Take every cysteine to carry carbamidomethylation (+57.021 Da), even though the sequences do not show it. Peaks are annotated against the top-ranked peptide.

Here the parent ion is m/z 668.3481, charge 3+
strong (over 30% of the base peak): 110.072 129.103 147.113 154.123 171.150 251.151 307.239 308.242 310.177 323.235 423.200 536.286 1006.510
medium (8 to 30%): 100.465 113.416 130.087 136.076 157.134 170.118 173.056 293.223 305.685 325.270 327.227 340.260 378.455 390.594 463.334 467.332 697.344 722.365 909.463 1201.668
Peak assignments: 147.113 (y1), 310.177 (y2), 909.463 (y7), 1006.510 (y8), 173.056 (b1), 423.200 (b3), 536.286 (b4), 722.365 (b5), 129.103 (y1-H2O), 130.087 (y1-NH3), 697.344 (int PEELID), 110.072 (Imm-H), 136.076 (Imm-Y)
Suggested sequence: (carb)-EIHLWFKPEELIDYK
Confidence: 90%
Elemental formula: C96H139N21O26 | Error: +1.2 ppm | Share of listed intensity explained: 47% | Bond coverage: 8 of 14 | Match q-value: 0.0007 | Observed mass: 2002.022 Da

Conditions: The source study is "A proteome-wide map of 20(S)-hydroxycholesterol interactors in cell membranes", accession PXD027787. Sample species: Mus musculus. The sample: strain: NIH3T3; material: cell lysate; extract: biotinylated 20(S)-hydroxycholesterol probe pulldown. The enzyme used for digestion was trypsin. The method of fragmentation was HCD.